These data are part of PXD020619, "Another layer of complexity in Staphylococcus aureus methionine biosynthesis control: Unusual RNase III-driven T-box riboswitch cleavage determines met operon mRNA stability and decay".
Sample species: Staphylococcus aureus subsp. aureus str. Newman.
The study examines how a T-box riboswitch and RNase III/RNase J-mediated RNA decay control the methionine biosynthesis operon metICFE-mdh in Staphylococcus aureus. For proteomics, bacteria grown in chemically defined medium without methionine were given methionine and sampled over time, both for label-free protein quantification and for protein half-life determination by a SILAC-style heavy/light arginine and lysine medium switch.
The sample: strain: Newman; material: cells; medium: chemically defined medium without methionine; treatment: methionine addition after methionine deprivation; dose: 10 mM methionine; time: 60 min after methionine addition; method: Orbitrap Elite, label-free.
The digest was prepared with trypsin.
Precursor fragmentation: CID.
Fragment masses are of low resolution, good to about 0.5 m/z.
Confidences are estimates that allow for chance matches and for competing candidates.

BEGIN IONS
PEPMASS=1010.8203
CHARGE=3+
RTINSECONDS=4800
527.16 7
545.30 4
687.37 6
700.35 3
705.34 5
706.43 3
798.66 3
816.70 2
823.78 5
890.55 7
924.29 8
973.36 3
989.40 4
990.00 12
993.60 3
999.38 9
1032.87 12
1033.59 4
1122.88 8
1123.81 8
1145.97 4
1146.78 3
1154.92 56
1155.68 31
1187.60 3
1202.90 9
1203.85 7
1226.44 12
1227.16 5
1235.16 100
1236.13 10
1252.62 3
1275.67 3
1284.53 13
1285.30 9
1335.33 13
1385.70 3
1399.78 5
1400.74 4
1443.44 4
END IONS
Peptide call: GGFTTVC[+57.0215]PM[+15.9949]PNTRPVPDSVEHFEALQK
Reliability: uncertain, 60%
Runners-up: -
Precursor neutral mass: 3029.439 Da
Fragment annotation: b6-H2O at 545.30; y12^2 at 700.35; b7-H2O at 705.34; y14^2 at 798.66; b15^2 at 816.70; y18^2 at 1032.87; y20^2 at 1154.92; y10 at 1187.60; y11-H2O or y22^2 at 1284.53; y12 at 1399.78; y12 M+1 at 1400.74